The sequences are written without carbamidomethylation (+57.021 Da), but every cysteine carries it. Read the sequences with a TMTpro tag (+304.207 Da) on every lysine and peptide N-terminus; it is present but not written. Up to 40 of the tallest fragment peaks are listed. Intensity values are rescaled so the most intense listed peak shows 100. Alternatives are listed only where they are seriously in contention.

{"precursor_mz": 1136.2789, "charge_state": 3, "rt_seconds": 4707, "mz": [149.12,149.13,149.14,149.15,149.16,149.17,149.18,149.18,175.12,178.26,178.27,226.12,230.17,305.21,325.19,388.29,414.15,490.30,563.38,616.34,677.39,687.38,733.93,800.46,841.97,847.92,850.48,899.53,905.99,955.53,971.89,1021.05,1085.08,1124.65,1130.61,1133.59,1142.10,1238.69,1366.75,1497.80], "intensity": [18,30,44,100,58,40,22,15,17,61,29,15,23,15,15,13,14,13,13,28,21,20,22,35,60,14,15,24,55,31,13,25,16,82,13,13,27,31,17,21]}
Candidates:
1. NASNTEKLTDQVMQNPQVLAALQER, 0.99
Mods: only the fixed ones
Molecular formula: C132[13C]14H246N38[15N]4O48S
Mass error: -0.7 ppm
Share of listed intensity explained: 54%
Bonds covered: 14 of 24
Source protein: Nucleosome assembly protein 1-like 4 (Nap1l4, Q78ZA7)
Position in protein: 20-44
Order not fixed by the main ion series: N1-A2, S3-K7, T9-D10, P16-Q17, A21-E24
Annotation: 1124.65 [y_10] | 841.97 [b_10++] | 905.99 [b_11++] | 800.46 [y_7] | 955.53 [b_12++] | 1238.69 [y_11] | 616.34 [y_5] | 1142.10 [b_15++] | 1021.05 [b_13++] | 899.53 [y_8] | 733.93 [b_8++] | 677.39 [b_7++] | 1497.80 [y_13] | 687.38 [y_6] | 1366.75 [y_12] | 175.12 [y_1] | 1085.08 [b_14++] | 305.21 [whole tag] | 325.19 [internal PQV] | 226.12 [internal PQ] | 490.30 [b_2] | 1133.59 [b_15-NH3++] | 1130.61 [p-NH3+++]

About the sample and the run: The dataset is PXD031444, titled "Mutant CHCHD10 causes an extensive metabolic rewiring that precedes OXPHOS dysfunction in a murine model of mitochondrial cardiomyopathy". Taxonomy: Mus musculus. The sample: material: heart. The digesting enzyme was trypsin. Measured on Orbitrap Fusion Lumos (HCD).